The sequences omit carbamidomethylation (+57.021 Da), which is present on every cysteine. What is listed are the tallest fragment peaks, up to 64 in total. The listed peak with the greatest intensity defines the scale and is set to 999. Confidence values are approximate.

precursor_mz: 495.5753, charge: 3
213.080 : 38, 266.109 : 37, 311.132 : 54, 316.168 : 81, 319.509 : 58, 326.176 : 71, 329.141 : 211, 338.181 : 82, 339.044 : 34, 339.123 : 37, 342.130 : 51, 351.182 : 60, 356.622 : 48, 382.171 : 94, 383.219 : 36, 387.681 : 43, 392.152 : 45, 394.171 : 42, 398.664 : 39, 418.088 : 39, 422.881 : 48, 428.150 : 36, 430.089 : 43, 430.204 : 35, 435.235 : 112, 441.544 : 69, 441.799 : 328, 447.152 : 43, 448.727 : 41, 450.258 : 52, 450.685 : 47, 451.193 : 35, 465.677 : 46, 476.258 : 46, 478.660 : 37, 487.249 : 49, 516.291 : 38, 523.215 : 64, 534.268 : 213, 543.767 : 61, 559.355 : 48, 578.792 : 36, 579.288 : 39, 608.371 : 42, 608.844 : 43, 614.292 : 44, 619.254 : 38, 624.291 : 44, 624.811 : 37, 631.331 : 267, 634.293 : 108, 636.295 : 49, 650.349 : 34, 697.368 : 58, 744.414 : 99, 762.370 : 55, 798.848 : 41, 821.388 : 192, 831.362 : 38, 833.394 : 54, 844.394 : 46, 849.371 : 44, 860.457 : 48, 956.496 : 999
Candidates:
#1 EAQAEPDLHGVYR | 90%
Chemical formula: C64H97N19O22
Theoretical neutral mass: 1483.7056 Da
Mass error: -1.0 ppm
Bond coverage: 5 of 12
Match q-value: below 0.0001
Protein: protein O-GlcNAc transferase (CCNA_01164, A0A0H3C799)
Residues: 636-648
Taxon: Caulobacter vibrioides
Precursor neutral mass: 1483.704 Da
Ion assignments:
213.080 : 38 ?, 266.109 : 37 ?, 311.132 : 54 b3-H2O, 316.168 : 81 y5 2+, 319.509 : 58 ?, 326.176 : 71 ?, 329.141 : 211 b3, 338.181 : 82 y2, 339.044 : 34 ?, 339.123 : 37 ?, 342.130 : 51 int EPD, 351.182 : 60 ?, 356.622 : 48 ?, 382.171 : 94 b4-H2O, 383.219 : 36 ?, 387.681 : 43 ?, 392.152 : 45 ?, 394.171 : 42 ?, 398.664 : 39 ?, 418.088 : 39 ?, 422.881 : 48 ?, 428.150 : 36 ?, 430.089 : 43 ?, 430.204 : 35 ?, 435.235 : 112 ?, 441.544 : 69 ?, 441.799 : 328 ?, 447.152 : 43 ?, 448.727 : 41 ?, 450.258 : 52 ?, 450.685 : 47 ?, 451.193 : 35 ?, 465.677 : 46 ?, 476.258 : 46 y4-H2O, 478.660 : 37 ?, 487.249 : 49 ?, 516.291 : 38 ?, 523.215 : 64 ?, 534.268 : 213 y9-H2O 2+, 543.767 : 61 ?, 559.355 : 48 ?, 578.792 : 36 y10 2+, 579.288 : 39 ?, 608.371 : 42 ?, 608.844 : 43 ?, 614.292 : 44 ?, 619.254 : 38 ?, 624.291 : 44 ?, 624.811 : 37 ?, 631.331 : 267 y5, 634.293 : 108 ?, 636.295 : 49 ?, 650.349 : 34 ?, 697.368 : 58 ?, 744.414 : 99 y6, 762.370 : 55 ?, 798.848 : 41 ?, 821.388 : 192 ?, 831.362 : 38 ?, 833.394 : 54 ?, 844.394 : 46 ?, 849.371 : 44 ?, 860.457 : 48 ?, 956.496 : 999 y8

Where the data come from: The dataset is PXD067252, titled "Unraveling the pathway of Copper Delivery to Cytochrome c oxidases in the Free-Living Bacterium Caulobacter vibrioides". Taxon: Caulobacter vibrioides NA1000. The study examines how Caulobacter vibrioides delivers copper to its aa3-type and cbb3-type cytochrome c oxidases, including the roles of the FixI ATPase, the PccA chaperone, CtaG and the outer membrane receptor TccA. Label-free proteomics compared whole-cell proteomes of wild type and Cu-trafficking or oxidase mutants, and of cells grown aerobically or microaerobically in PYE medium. Sample conditions: strain: NA1000; material: whole cells. Digested with trypsin. MS used: timsTOF Pro.